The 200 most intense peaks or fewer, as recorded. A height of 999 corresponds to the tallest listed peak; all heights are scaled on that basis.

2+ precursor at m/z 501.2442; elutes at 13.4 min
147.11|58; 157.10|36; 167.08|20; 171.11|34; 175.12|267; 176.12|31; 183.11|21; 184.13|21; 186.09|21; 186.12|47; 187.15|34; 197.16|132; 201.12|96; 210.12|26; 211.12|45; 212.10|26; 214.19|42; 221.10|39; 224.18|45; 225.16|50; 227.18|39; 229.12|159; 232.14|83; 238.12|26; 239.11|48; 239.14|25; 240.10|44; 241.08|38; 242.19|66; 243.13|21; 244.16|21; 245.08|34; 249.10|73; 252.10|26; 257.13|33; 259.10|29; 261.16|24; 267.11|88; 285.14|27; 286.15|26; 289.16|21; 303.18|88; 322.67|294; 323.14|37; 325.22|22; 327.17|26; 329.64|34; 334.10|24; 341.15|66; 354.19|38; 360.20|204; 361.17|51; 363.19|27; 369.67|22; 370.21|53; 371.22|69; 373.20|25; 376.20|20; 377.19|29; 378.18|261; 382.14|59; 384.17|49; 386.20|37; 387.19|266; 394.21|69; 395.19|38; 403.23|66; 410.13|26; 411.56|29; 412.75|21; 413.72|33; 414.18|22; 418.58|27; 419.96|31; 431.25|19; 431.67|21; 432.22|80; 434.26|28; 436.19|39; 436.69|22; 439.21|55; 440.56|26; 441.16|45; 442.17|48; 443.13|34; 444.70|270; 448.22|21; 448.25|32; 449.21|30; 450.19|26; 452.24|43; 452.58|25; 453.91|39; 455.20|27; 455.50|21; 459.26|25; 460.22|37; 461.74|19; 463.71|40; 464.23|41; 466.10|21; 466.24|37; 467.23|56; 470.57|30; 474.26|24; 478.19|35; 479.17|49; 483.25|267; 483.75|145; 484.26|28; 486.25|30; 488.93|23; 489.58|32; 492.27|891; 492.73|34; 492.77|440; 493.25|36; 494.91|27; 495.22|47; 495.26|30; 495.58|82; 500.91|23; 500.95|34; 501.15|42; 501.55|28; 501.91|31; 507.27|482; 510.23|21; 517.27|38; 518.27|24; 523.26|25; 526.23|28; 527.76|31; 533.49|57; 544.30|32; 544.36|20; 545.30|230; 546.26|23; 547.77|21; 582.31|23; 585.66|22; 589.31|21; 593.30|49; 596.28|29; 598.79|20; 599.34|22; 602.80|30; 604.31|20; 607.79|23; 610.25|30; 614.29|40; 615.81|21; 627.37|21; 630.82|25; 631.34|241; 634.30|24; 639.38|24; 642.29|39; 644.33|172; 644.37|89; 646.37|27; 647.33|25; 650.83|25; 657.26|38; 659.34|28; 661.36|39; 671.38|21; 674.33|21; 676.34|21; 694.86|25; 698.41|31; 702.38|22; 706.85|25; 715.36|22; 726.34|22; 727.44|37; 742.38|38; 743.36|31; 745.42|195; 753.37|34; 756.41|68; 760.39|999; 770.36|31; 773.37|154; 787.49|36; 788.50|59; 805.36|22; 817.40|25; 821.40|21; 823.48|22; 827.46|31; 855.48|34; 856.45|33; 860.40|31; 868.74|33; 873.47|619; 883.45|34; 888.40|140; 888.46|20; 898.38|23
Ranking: {"LDEHFQGR": "high, 99%"}
Mods: none | Calculated mass: 1000.4726 Da | Precursor mass error: +1.2 ppm | Explained intensity: 25% | Bond coverage: 7 of 7 | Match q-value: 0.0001 | Source protein: U1 snRNP-associated protein Usp106, putative (TGME49_262960, A0A125YN00) | Protein positions: 202-209
Peak assignments:
mz,ion
175.12,y(1)
201.12,a(2)
229.12,b(2)
232.14,y(2)
322.67,y(5)²⁺
360.20,y(3)
378.18,y(6)-H2O²⁺
382.14,DEH internal
387.19,y(6)²⁺
414.18,EHF internal
436.19,y(7)-NH3²⁺
436.69,y(7)-NH3²⁺ isotope
444.70,y(7)²⁺
467.23,a(4)
492.73,precursor-NH3²⁺
495.22,b(4)
507.27,y(4)
614.29,a(5)
642.29,b(5)
644.33,y(5)
773.37,y(6)
888.40,y(7)

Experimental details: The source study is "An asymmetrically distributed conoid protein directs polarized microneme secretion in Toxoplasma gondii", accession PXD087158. The sample was sourced from Toxoplasma gondii ME49. The sample: extract: streptavidin enrichment of biotinylated proteins, in-gel tryptic digest. The digestion used trypsin.